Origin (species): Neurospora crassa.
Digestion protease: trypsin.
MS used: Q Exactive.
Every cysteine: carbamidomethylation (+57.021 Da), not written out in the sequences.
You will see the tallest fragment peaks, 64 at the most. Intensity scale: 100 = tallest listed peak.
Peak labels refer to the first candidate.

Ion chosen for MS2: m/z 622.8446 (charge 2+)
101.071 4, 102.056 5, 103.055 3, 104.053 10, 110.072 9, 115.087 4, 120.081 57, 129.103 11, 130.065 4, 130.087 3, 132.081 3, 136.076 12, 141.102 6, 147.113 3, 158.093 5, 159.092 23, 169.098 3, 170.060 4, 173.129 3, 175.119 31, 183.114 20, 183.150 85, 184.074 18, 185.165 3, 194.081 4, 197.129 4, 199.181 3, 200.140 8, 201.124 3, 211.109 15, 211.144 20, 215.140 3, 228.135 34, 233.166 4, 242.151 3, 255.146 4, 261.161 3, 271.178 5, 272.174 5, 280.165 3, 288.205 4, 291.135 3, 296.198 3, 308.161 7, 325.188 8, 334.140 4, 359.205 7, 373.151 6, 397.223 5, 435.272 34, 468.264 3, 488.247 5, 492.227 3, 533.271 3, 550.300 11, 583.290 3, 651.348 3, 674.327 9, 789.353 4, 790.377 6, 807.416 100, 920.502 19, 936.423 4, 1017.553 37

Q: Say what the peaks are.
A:
175.119 y1
288.205 y2
435.272 y3
550.300 y4
807.416 y6
920.502 y7
1017.553 y8
228.135 b2
325.188 b3
158.093 y1-NH3
271.178 y2-NH3
533.271 y4-NH3
211.109 b2-NH3
308.161 b3-NH3
200.140 a2
183.150 int. PI-CO
211.144 int. PI
233.166 int. FL-CO
261.161 int. FL
334.140 int. ADF
373.151 int. WAD
397.223 int. PIW
468.264 int. PIWA
583.290 int. PIWAD
120.081 imm(F)
159.092 imm(W)

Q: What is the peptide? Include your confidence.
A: LNPIWADFLR
Confidence: very strong, 99%

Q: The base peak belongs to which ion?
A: What appears at m/z 807.416 is y6, namely the last 6 residues (WADFLR), charge 1+.

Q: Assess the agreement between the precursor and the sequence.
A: Referenced to the computed m/z of 622.8429, the error is +2.7 ppm.

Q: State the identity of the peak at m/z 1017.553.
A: The ion y8 accounts for m/z 1017.553: the last 8 residues (PIWADFLR), charge 1+.